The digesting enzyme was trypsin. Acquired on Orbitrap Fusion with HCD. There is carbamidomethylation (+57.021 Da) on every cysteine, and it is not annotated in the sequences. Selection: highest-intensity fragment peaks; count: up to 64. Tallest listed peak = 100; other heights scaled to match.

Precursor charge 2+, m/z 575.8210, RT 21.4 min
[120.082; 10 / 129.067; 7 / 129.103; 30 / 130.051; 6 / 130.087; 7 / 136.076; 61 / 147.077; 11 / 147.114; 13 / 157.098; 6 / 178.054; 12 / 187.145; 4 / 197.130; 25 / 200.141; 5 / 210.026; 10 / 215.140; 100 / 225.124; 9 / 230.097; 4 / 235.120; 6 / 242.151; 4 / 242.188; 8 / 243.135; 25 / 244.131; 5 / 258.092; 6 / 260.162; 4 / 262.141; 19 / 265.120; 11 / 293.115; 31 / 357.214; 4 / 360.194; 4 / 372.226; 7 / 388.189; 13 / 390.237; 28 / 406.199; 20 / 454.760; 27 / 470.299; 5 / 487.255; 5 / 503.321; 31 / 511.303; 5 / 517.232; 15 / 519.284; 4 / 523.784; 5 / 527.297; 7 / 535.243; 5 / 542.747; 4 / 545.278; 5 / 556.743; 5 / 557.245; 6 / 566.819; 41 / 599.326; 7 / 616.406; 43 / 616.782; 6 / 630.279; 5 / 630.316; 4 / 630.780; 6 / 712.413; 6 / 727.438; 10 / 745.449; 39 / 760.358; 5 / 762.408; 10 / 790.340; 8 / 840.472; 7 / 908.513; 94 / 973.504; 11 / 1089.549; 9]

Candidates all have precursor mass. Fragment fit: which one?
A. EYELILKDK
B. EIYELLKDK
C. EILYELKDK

Select B (EIYELLKDK). Ion matches (b and y): 8 for A, 12 for B and 9 for C.

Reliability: almost certain
Labelled peaks: {"y(1)": 147.114, "y(2)": 262.141, "y(3)": 390.237, "y(4)": 503.321, "y(5)": 616.406, "y(6)": 745.449, "y(7)": 908.513, "y(7) 2+": 454.760, "y(8) 2+": 511.303, "b(2)": 243.135, "b(3)": 406.199, "b(4)": 535.243, "y(1)-H2O": 129.103, "y(1)-NH3": 130.087, "y(2)-H2O": 244.131, "y(3)-H2O": 372.226, "y(6)-H2O": 727.438, "b(2)-H2O": 225.124, "b(3)-H2O": 388.189, "b(4)-H2O": 517.232, "b(5)-H2O": 630.316, "a(2)": 215.140, "prec-H2O 2+": 566.819, "internal LK": 242.188, "internal YE-CO": 265.120, "internal YE": 293.115, "internal LKD": 357.214, "internal LLKD": 470.299, "internal IYEL": 519.284, "imm Y": 136.076}